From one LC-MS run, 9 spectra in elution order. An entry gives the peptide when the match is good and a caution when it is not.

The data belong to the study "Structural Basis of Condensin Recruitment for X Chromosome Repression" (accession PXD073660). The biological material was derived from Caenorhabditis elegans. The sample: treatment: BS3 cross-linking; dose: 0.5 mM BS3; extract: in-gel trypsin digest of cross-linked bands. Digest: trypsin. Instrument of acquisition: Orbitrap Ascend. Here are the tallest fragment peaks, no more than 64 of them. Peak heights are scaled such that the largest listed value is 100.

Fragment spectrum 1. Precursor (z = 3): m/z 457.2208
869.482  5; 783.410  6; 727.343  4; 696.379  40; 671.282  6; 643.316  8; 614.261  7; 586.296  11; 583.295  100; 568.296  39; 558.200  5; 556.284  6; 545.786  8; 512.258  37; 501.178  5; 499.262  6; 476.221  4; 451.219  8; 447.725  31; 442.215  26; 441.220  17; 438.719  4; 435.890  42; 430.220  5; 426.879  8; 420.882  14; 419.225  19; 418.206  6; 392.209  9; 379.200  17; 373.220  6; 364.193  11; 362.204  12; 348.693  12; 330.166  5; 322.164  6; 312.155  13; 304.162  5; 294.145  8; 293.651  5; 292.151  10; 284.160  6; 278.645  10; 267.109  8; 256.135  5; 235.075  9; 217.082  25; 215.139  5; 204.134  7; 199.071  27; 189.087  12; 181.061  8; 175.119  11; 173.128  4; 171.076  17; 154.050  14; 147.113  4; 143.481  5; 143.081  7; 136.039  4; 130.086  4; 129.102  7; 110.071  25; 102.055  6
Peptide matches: not identified

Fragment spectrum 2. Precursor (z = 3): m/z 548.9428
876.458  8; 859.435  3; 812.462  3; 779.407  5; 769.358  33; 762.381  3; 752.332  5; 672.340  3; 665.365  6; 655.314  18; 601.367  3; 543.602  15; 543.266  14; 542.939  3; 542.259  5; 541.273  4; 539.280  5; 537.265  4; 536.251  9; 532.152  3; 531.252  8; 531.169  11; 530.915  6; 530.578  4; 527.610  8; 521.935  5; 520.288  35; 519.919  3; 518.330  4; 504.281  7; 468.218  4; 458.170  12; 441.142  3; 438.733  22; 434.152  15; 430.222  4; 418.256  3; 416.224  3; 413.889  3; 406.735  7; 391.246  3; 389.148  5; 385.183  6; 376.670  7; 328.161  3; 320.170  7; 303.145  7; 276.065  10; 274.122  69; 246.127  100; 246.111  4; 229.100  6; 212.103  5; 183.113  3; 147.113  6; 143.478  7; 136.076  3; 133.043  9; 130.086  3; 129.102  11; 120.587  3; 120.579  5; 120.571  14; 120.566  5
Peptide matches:
1) [+42.0106]-IRNDNNPNM[+15.9949]SGVKK (prob. 0.75)
2) another sequence or form (prob. 0.25)
Fragment annotation:
876.458  8 [y8]; 859.435  3 [y8-17]; 812.462  3 [y8-64]; 779.407  5 [y7]; 769.358  33 [b6]; 762.381  3 [y7-17]; 752.332  5 [b6-17]; 672.340  3 [?]; 665.365  6 [y6]; 655.314  18 [b5]; 601.367  3 [y6-64]; 543.602  15 [parent-17(3+) M+1]; 543.266  14 [parent-17(3+)]; 542.939  3 [parent-18(3+)]; 542.259  5 [?]; 541.273  4 [b4]; 539.280  5 [?]; 537.265  4 [?]; 536.251  9 [?]; 532.152  3 [?]; 531.252  8 [?]; 531.169  11 [?]; 530.915  6 [?]; 530.578  4 [?]; 527.610  8 [parent-64(3+)]; 521.935  5 [?]; 520.288  35 [?]; 519.919  3 [?]; 518.330  4 [y5]; 504.281  7 [?]; 468.218  4 [?]; 458.170  12 [?]; 441.142  3 [?]; 438.733  22 [y8(2+)]; 434.152  15 [?]; 430.222  4 [y8-17(2+)]; 418.256  3 [?]; 416.224  3 [?]; 413.889  3 [?]; 406.735  7 [y8-64(2+)]; 391.246  3 [?]; 389.148  5 [?]; 385.183  6 [b6(2+)]; 376.670  7 [b6-17(2+)]; 328.161  3 [b5(2+)]; 320.170  7 [?]; 303.145  7 [?]; 276.065  10 [?]; 274.122  69 [?]; 246.127  100 [?]; 246.111  4 [?]; 229.100  6 [?]; 212.103  5 [?]; 183.113  3 [?]; 147.113  6 [y1]; 143.478  7 [?]; 136.076  3 [?]; 133.043  9 [?]; 130.086  3 [y1-17]; 129.102  11 [y1-18]; 120.587  3 [?]; 120.579  5 [?]; 120.571  14 [?]; 120.566  5 [?]

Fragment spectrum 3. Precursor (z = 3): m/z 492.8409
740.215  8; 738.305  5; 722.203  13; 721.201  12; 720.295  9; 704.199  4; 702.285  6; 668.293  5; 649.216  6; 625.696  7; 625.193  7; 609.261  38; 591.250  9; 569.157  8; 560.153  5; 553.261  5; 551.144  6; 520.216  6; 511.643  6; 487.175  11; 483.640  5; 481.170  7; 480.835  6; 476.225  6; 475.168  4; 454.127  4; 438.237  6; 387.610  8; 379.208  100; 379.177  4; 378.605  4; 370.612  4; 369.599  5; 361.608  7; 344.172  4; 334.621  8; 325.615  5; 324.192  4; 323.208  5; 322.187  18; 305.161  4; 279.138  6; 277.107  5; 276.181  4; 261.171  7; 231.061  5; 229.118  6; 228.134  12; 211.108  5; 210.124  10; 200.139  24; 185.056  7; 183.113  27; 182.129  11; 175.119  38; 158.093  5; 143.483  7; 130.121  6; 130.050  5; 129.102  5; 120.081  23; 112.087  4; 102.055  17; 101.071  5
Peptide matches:
1) QVLDDDEDDGFR and an iron(III) ion in place of three protons (+52.911 Da), position not fixed by the fragments (prob. 0.90)
Organism: Caenorhabditis elegans
Fragment annotation:
740.215  8 [?]; 738.305  5 [y6]; 722.203  13 [?]; 721.201  12 [b6-18]; 720.295  9 [y6-18]; 704.199  4 [?]; 702.285  6 [?]; 668.293  5 [?]; 649.216  6 [?]; 625.696  7 [y10(2+) M+1]; 625.193  7 [y10(2+)]; 609.261  38 [y5]; 591.250  9 [y5-18]; 569.157  8 [?]; 560.153  5 [?]; 553.261  5 [?]; 551.144  6 [?]; 520.216  6 [?]; 511.643  6 [?]; 487.175  11 [?]; 483.640  5 [?]; 481.170  7 [?]; 480.835  6 [?]; 476.225  6 [y4-18]; 475.168  4 [?]; 454.127  4 [?]; 438.237  6 [?]; 387.610  8 [?]; 379.208  100 [y3]; 379.177  4 [?]; 378.605  4 [?]; 370.612  4 [?]; 369.599  5 [?]; 361.608  7 [?]; 344.172  4 [?]; 334.621  8 [?]; 325.615  5 [?]; 324.192  4 [b3-17]; 323.208  5 [b3-18]; 322.187  18 [y2]; 305.161  4 [y2-17]; 279.138  6 [?]; 277.107  5 [?]; 276.181  4 [?]; 261.171  7 [?]; 231.061  5 [int(DD)]; 229.118  6 [?]; 228.134  12 [b2]; 211.108  5 [b2-17]; 210.124  10 [b2-18]; 200.139  24 [a2]; 185.056  7 [?]; 183.113  27 [?]; 182.129  11 [?]; 175.119  38 [y1]; 158.093  5 [y1-17]; 143.483  7 [?]; 130.121  6 [?]; 130.050  5 [?]; 129.102  5 [?]; 120.081  23 [Imm-F]; 112.087  4 [Imm-R-17]; 102.055  17 [Imm-E]; 101.071  5 [a1]

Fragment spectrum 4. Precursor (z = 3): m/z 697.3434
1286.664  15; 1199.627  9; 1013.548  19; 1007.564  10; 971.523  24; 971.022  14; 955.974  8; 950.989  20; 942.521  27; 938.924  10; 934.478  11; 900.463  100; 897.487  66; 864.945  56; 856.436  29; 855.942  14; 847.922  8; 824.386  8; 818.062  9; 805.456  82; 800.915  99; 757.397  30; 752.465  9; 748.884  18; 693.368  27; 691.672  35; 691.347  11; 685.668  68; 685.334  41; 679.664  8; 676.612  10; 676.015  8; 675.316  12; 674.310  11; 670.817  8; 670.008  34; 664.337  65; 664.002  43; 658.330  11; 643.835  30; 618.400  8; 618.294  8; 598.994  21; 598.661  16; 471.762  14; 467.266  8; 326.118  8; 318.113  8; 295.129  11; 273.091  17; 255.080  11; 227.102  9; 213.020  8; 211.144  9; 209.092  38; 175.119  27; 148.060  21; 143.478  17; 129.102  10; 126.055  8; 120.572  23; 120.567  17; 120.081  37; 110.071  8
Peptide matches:
1) [+42.0106]-M[+15.9949]TAQSQVSWAHPEYIKR (prob. 0.90)
Error: +1.6 ppm | Organism: Caenorhabditis elegans
Fragment annotation:
1286.664  15 [y10]; 1199.627  9 [y9]; 1013.548  19 [y8]; 1007.564  10 [?]; 971.523  24 [?]; 971.022  14 [?]; 955.974  8 [?]; 950.989  20 [y16(2+)]; 942.521  27 [y7]; 938.924  10 [?]; 934.478  11 [?]; 900.463  100 [y15(2+)]; 897.487  66 [?]; 864.945  56 [y14(2+)]; 856.436  29 [y14-17(2+)]; 855.942  14 [y14-18(2+)]; 847.922  8 [?]; 824.386  8 [?]; 818.062  9 [?]; 805.456  82 [y6]; 800.915  99 [y13(2+)]; 757.397  30 [y12(2+)]; 752.465  9 [?]; 748.884  18 [y12-17(2+)]; 693.368  27 [y11(2+)]; 691.672  35 [parent-17(3+)]; 691.347  11 [?]; 685.668  68 [?]; 685.334  41 [?]; 679.664  8 [?]; 676.612  10 [?]; 676.015  8 [?]; 675.316  12 [?]; 674.310  11 [?]; 670.817  8 [?]; 670.008  34 [?]; 664.337  65 [?]; 664.002  43 [?]; 658.330  11 [?]; 643.835  30 [y10(2+)]; 618.400  8 [?]; 618.294  8 [?]; 598.994  21 [?]; 598.661  16 [?]; 471.762  14 [y7(2+)]; 467.266  8 [?]; 326.118  8 [?]; 318.113  8 [?]; 295.129  11 [?]; 273.091  17 [b2-18]; 255.080  11 [?]; 227.102  9 [b2-64]; 213.020  8 [?]; 211.144  9 [?]; 209.092  38 [?]; 175.119  27 [y1]; 148.060  21 [?]; 143.478  17 [?]; 129.102  10 [?]; 126.055  8 [?]; 120.572  23 [?]; 120.567  17 [?]; 120.081  37 [?]; 110.071  8 [Imm-H]

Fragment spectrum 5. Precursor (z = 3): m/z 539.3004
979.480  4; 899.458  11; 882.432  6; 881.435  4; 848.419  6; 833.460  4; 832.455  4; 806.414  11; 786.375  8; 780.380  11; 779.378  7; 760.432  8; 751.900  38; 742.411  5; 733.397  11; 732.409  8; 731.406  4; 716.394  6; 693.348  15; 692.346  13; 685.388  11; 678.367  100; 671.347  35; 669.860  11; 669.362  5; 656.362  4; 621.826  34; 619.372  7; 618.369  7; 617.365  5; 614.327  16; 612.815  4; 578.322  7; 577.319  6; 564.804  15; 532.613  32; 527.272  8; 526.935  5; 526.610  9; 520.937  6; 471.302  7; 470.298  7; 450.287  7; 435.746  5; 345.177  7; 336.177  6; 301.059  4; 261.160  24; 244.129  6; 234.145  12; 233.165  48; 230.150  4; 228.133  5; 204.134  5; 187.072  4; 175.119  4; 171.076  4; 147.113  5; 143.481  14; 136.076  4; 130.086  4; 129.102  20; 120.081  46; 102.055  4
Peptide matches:
1) LFLNTKID[+57.0215]PNQQK (prob. 0.40)
2) another sequence or form (prob. 0.60)
Fragment annotation:
979.480  4 [?]; 899.458  11 [y7]; 882.432  6 [y7-17]; 881.435  4 [?]; 848.419  6 [?]; 833.460  4 [?]; 832.455  4 [?]; 806.414  11 [?]; 786.375  8 [y6]; 780.380  11 [?]; 779.378  7 [?]; 760.432  8 [?]; 751.900  38 [y12(2+)]; 742.411  5 [?]; 733.397  11 [?]; 732.409  8 [?]; 731.406  4 [?]; 716.394  6 [?]; 693.348  15 [?]; 692.346  13 [?]; 685.388  11 [?]; 678.367  100 [y11(2+)]; 671.347  35 [?]; 669.860  11 [y11-17(2+)]; 669.362  5 [y11-18(2+)]; 656.362  4 [?]; 621.826  34 [y10(2+)]; 619.372  7 [?]; 618.369  7 [?]; 617.365  5 [?]; 614.327  16 [y5]; 612.815  4 [y10-18(2+)]; 578.322  7 [?]; 577.319  6 [?]; 564.804  15 [y9(2+)]; 532.613  32 [?]; 527.272  8 [?]; 526.935  5 [?]; 526.610  9 [?]; 520.937  6 [?]; 471.302  7 [?]; 470.298  7 [?]; 450.287  7 [?]; 435.746  5 [?]; 345.177  7 [?]; 336.177  6 [?]; 301.059  4 [?]; 261.160  24 [b2]; 244.129  6 [?]; 234.145  12 [?]; 233.165  48 [a2]; 230.150  4 [int(TK)]; 228.133  5 [int(LN)]; 204.134  5 [?]; 187.072  4 [?]; 175.119  4 [?]; 171.076  4 [?]; 147.113  5 [y1]; 143.481  14 [?]; 136.076  4 [?]; 130.086  4 [y1-17]; 129.102  20 [y1-18]; 120.081  46 [Imm-F]; 102.055  4 [?]

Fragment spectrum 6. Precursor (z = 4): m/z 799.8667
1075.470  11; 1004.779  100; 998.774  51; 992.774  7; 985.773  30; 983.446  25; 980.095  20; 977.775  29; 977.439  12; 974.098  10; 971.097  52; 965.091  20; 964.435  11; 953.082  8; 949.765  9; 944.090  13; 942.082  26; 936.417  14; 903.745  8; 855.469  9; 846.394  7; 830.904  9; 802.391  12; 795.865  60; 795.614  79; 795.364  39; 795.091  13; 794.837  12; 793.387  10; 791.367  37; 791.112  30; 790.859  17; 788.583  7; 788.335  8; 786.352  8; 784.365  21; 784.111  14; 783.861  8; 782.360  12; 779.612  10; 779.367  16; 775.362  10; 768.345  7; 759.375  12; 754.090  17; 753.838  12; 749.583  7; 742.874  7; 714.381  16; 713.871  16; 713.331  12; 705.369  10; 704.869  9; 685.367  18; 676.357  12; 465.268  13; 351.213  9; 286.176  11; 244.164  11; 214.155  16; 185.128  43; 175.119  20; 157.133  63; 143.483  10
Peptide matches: no peptide assigned

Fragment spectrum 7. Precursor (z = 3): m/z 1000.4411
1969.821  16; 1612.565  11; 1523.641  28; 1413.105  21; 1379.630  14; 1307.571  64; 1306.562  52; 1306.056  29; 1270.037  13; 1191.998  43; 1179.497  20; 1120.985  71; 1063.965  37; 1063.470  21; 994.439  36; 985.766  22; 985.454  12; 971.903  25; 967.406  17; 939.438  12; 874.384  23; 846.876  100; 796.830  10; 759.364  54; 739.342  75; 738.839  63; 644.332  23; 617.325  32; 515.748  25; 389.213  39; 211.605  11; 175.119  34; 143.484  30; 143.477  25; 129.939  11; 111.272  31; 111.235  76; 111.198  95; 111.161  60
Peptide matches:
1) RALTSDDDRPYADTDSM[+31.9898]PEVDLDVDR (prob. 0.40)
2) another sequence or form (prob. 0.60)
Fragment annotation:
1969.821  16 [y17]; 1612.565  11 [?]; 1523.641  28 [y13]; 1413.105  21 [b25(2+)]; 1379.630  14 [?]; 1307.571  64 [y11]; 1306.562  52 [b23(2+) M+1]; 1306.056  29 [b23(2+)]; 1270.037  13 [?]; 1191.998  43 [b21(2+)]; 1179.497  20 [?]; 1120.985  71 [y19(2+)]; 1063.965  37 [y18(2+) M+1]; 1063.470  21 [y18(2+)]; 994.439  36 [parent-18(3+)]; 985.766  22 [?]; 985.454  12 [?]; 971.903  25 [b17(2+)]; 967.406  17 [?]; 939.438  12 [?]; 874.384  23 [b8]; 846.876  100 [b15(2+)]; 796.830  10 [?]; 759.364  54 [b7]; 739.342  75 [b13(2+) M+1]; 738.839  63 [b13(2+)]; 644.332  23 [b6]; 617.325  32 [y5]; 515.748  25 [b9(2+)]; 389.213  39 [y3]; 211.605  11 [?]; 175.119  34 [y1]; 143.484  30 [?]; 143.477  25 [?]; 129.939  11 [?]; 111.272  31 [?]; 111.235  76 [?]; 111.198  95 [?]; 111.161  60 [?]

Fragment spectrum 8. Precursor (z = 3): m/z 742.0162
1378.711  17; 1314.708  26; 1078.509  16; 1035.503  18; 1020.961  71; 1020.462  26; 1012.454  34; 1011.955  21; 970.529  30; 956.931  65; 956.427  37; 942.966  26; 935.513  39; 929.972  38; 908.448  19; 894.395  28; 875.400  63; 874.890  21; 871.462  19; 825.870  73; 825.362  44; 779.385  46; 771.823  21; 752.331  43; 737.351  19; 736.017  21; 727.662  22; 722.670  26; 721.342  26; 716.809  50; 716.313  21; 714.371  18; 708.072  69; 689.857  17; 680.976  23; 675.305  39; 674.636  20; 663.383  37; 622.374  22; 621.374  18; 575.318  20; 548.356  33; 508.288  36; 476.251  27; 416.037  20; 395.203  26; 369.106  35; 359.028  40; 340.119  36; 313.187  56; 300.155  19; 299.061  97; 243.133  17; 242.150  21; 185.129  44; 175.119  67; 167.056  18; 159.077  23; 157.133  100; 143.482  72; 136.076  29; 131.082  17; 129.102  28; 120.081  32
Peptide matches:
1) AIQYVFAPDVM[+15.9949]EKDFLLR + an iron(III) ion in place of three protons (+52.911 Da) (site open) (prob. 0.40)
2) another sequence or form (prob. 0.60)
Fragment annotation:
1378.711  17 [?]; 1314.708  26 [?]; 1078.509  16 [?]; 1035.503  18 [?]; 1020.961  71 [?]; 1020.462  26 [y16(2+)]; 1012.454  34 [y16-17(2+) M+1]; 1011.955  21 [y16-17(2+)]; 970.529  30 [?]; 956.931  65 [y15(2+) M+1]; 956.427  37 [y15(2+)]; 942.966  26 [?]; 935.513  39 [?]; 929.972  38 [?]; 908.448  19 [?]; 894.395  28 [?]; 875.400  63 [?]; 874.890  21 [y14(2+)]; 871.462  19 [?]; 825.870  73 [y13(2+) M+1]; 825.362  44 [y13(2+)]; 779.385  46 [?]; 771.823  21 [?]; 752.331  43 [?]; 737.351  19 [?]; 736.017  21 [parent-18(3+)]; 727.662  22 [?]; 722.670  26 [?]; 721.342  26 [?]; 716.809  50 [?]; 716.313  21 [y11(2+)]; 714.371  18 [?]; 708.072  69 [?]; 689.857  17 [?]; 680.976  23 [?]; 675.305  39 [?]; 674.636  20 [?]; 663.383  37 [y5]; 622.374  22 [?]; 621.374  18 [?]; 575.318  20 [b5]; 548.356  33 [y4]; 508.288  36 [?]; 476.251  27 [b4]; 416.037  20 [?]; 395.203  26 [?]; 369.106  35 [?]; 359.028  40 [?]; 340.119  36 [?]; 313.187  56 [b3]; 300.155  19 [?]; 299.061  97 [?]; 243.133  17 [?]; 242.150  21 [?]; 185.129  44 [b2]; 175.119  67 [y1]; 167.056  18 [?]; 159.077  23 [?]; 157.133  100 [a2]; 143.482  72 [?]; 136.076  29 [Imm-Y]; 131.082  17 [?]; 129.102  28 [?]; 120.081  32 [Imm-F]

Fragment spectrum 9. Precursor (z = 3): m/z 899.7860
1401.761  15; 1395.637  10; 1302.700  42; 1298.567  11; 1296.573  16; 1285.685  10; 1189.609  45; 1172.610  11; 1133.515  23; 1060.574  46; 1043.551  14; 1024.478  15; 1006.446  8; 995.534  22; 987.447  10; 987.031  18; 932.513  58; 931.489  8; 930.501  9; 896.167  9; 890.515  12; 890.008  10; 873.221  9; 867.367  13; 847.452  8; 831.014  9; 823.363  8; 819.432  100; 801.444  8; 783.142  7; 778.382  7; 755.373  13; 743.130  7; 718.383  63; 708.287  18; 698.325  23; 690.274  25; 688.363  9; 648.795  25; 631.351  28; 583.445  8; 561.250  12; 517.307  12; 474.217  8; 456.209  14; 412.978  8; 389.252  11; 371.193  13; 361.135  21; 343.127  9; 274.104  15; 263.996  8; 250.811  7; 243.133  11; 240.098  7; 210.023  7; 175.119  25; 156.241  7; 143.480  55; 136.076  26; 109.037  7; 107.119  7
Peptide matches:
1) TD[+57.0215]SLSM[+15.9949]PSIQYVLEQLTSNQTLR (prob. 0.55)
2) [+57.0215]-TDSLSM[+15.9949]PSIQYVLEQLTSNQTLR (prob. 0.15)
3) another sequence or form (prob. 0.30)
Fragment annotation, taking the likeliest candidate:
1401.761  15 [y12]; 1395.637  10 [b12]; 1302.700  42 [y11]; 1298.567  11 [?]; 1296.573  16 [b11]; 1285.685  10 [y11-17]; 1189.609  45 [y10]; 1172.610  11 [?]; 1133.515  23 [b10]; 1060.574  46 [y9]; 1043.551  14 [y9-17]; 1024.478  15 [?]; 1006.446  8 [?]; 995.534  22 [y17(2+)]; 987.447  10 [b9-18]; 987.031  18 [?]; 932.513  58 [y8]; 931.489  8 [?]; 930.501  9 [?]; 896.167  9 [?]; 890.515  12 [?]; 890.008  10 [?]; 873.221  9 [?]; 867.367  13 [?]; 847.452  8 [?]; 831.014  9 [?]; 823.363  8 [?]; 819.432  100 [y7]; 801.444  8 [?]; 783.142  7 [?]; 778.382  7 [?]; 755.373  13 [?]; 743.130  7 [?]; 718.383  63 [y6]; 708.287  18 [b6]; 698.325  23 [?]; 690.274  25 [b6-18]; 688.363  9 [int(PSIQYV)]; 648.795  25 [?]; 631.351  28 [y5]; 583.445  8 [?]; 561.250  12 [b5]; 517.307  12 [y4]; 474.217  8 [b4]; 456.209  14 [b4-18]; 412.978  8 [?]; 389.252  11 [y3]; 371.193  13 [int(LEQ)]; 361.135  21 [b3]; 343.127  9 [b3-18]; 274.104  15 [b2]; 263.996  8 [?]; 250.811  7 [?]; 243.133  11 [int(LE)]; 240.098  7 [?]; 210.023  7 [?]; 175.119  25 [y1]; 156.241  7 [?]; 143.480  55 [?]; 136.076  26 [Imm-Y]; 109.037  7 [?]; 107.119  7 [?]